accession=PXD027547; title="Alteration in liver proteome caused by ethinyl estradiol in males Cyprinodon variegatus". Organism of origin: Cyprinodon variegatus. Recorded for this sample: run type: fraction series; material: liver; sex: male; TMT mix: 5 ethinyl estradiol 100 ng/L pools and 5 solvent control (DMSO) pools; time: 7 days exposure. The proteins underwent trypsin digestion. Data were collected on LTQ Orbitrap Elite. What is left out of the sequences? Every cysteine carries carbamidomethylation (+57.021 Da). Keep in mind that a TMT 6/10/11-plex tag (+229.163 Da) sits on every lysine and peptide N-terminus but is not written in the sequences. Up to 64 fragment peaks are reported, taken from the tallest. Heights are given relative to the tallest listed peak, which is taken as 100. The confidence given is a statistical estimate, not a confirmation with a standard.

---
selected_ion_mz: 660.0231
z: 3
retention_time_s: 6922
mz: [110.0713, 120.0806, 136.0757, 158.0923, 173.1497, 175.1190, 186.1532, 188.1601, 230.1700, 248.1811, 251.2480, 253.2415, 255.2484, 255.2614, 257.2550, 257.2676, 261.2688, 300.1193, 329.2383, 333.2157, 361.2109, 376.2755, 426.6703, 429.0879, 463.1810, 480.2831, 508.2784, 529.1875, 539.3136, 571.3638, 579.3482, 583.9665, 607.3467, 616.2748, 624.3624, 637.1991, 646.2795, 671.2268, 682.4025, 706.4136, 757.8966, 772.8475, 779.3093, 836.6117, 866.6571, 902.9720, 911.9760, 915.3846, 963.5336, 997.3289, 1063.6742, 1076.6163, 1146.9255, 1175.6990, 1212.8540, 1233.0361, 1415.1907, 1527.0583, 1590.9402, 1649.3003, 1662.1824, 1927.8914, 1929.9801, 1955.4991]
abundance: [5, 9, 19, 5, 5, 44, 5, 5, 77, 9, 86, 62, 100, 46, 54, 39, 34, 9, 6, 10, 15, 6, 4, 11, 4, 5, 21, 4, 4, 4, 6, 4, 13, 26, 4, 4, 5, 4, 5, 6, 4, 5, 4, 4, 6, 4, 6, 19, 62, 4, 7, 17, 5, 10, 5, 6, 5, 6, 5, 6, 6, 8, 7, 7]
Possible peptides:
1. MFVVKPSDYYDR (0.99)
Calculated monoisotopic mass: 1977.0436 Da | Precursor error: +2.0 ppm | Explained intensity: 30% | Protein match: NADH dehydrogenase [ubiquinone] 1 beta subcomplex subunit 5, mitochondrial (A0A3Q2CLE3) | Observed mass: 1977.047 Da | Stretches of unproven order: P6-D8, Y9-D11
Explained peaks: imm. F at 120.0806, imm. Y at 136.0757, y1-NH3 at 158.0923, y1 at 175.1190, cleaved tag at 230.1700, PSD internal at 300.1193, a1 at 333.2157, b1 at 361.2109, PSDY internal at 463.1810, a2 at 480.2831, b2 at 508.2784, a3 at 579.3482, b3 at 607.3467, y4 at 616.2748, b4 at 706.4136, y7 at 915.3846, b5 at 1063.6742